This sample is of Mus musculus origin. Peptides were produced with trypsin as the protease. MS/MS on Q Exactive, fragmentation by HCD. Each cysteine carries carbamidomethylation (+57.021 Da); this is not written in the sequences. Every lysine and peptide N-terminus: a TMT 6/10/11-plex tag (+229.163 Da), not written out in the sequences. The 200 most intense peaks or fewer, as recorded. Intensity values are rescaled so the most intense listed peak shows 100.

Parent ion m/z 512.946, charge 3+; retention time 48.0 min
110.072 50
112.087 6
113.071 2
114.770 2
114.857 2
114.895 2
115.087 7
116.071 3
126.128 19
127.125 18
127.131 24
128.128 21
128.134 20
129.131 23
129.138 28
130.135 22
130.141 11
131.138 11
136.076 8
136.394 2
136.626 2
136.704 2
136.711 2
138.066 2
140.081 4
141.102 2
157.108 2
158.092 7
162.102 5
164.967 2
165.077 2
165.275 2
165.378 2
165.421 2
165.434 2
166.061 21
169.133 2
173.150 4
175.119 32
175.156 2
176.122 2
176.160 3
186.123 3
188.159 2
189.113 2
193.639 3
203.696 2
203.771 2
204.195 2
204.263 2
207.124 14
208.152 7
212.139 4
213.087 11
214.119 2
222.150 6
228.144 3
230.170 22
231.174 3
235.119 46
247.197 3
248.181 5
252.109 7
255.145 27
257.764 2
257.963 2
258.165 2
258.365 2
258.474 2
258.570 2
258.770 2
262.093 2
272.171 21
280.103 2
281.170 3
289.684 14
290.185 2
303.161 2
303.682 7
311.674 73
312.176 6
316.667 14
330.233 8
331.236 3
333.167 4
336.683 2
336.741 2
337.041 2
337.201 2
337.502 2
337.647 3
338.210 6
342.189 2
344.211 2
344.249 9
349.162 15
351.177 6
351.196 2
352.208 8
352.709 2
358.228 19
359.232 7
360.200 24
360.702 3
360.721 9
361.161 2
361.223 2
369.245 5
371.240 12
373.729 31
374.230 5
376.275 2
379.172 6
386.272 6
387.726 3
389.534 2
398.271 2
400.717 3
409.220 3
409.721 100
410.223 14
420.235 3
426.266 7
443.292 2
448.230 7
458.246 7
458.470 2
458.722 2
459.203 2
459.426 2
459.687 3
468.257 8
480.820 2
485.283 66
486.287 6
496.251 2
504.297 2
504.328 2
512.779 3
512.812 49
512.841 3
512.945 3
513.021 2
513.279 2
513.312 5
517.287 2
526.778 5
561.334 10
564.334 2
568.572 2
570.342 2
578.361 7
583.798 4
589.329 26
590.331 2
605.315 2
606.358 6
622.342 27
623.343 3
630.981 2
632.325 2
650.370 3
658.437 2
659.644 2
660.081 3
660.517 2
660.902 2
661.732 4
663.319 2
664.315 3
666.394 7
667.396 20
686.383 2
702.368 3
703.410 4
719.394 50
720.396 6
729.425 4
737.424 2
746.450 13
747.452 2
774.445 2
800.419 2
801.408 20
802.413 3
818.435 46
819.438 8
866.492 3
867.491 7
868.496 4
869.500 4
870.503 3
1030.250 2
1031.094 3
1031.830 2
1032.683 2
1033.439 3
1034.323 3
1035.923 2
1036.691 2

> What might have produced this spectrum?
1) RGYPDPHNVPR (99%)

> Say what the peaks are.
imm. H at 110.072, imm. R-NH3 at 112.087, reporter ion at 126.128, reporter ion at 127.125, reporter ion at 127.131, reporter ion at 128.128, reporter ion at 128.134, reporter ion at 129.131, reporter ion at 129.138, reporter ion at 130.135, reporter ion at 130.141, reporter ion at 131.138, imm. Y at 136.076, y1-H2O+ at 157.108, y1-NH3+ at 158.092, y1+ at 175.119, y1+ isotope at 176.122, y3++ at 186.123, b1++ at 193.639, PH-CO internal at 207.124, PD internal at 213.087, NV internal at 214.119, b2++ at 222.150, tag ion at 230.170, tag ion isotope at 231.174, PH internal at 235.119, HN internal at 252.109, y2-NH3+ at 255.145, y2+ at 272.171, y5-NH3++ at 303.161, b3++ at 303.682, y5++ at 311.674, y5++ isotope at 312.176, PHN internal at 349.162, HNV internal at 351.177, b4++ at 352.208, b4++ isotope at 352.709, y6++ at 360.200, y6++ isotope at 360.702, y3+ at 371.240, b1+ at 386.272, b5-H2O++ at 400.717, b5++ at 409.721, b5++ isotope at 410.223, b2-NH3+ at 426.266, b2+ at 443.292, PHNV internal at 448.230, b6++ at 458.246, y4-NH3+ at 468.257, y4+ at 485.283, y4+ isotope at 486.287, precursor+++ at 512.945, precursor+++ isotope at 513.279, b7++ at 526.778, a3+ at 578.361, b8++ at 583.798, b3-NH3+ at 589.329, b3-NH3+ isotope at 590.331, y5-NH3+ at 605.315, b3+ at 606.358, y5+ at 622.342, y5+ isotope at 623.343, b4-NH3+ at 686.383, y6-NH3+ at 702.368, b4+ at 703.410, y6+ at 719.394, y6+ isotope at 720.396, b5-H2O+ at 800.419, b5-NH3+ at 801.408, b5-NH3+ isotope at 802.413, b5+ at 818.435, b5+ isotope at 819.438

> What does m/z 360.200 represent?
Assignment for m/z 360.200: y6++, i.e. the last 6 residues (PHNVPR), charge 2+.